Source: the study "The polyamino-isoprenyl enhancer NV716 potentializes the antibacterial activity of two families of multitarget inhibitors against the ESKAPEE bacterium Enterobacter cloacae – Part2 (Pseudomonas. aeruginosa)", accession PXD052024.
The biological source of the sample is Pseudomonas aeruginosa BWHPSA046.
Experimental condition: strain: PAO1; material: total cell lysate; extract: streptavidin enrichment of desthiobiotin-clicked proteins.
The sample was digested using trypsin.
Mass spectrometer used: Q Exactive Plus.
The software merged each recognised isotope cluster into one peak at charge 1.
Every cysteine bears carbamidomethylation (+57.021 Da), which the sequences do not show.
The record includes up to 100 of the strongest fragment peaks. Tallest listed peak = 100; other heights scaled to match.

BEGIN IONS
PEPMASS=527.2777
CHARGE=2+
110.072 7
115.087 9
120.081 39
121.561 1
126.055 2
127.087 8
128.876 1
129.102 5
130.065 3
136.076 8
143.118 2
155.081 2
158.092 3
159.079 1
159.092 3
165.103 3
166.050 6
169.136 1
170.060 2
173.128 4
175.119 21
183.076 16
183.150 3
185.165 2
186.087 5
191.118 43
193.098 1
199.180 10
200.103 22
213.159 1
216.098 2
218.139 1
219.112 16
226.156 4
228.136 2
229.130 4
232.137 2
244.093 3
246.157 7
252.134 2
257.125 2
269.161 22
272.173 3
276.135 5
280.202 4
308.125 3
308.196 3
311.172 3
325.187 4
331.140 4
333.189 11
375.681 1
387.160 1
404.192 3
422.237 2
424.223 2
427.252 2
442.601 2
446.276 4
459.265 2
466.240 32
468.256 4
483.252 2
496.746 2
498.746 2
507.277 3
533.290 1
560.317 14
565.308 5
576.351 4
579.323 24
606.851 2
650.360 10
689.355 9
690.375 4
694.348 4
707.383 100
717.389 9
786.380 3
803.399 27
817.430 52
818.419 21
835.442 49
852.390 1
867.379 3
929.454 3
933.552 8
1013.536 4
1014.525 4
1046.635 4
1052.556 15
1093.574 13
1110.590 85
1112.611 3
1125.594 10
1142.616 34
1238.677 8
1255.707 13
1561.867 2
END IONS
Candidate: AFQGALGYAR (very strong, 99%)
Monoisotopic mass: 1052.5403 Da
Bonds covered: 7 of 9
Peak annotations: 120.081 = imm(F); 136.076 = imm(Y); 158.092 = y1-NH3; 175.119 = y1; 186.087 = internal QG; 191.118 = a2; 219.112 = b2; 229.130 = y2-NH3; 246.157 = y2; 257.125 = internal QGA; 276.135 = internal FQ; 404.192 = b4; 466.240 = y4; 579.323 = y5; 650.360 = y6; 707.383 = y7; 818.419 = y8-NH3; 835.442 = y8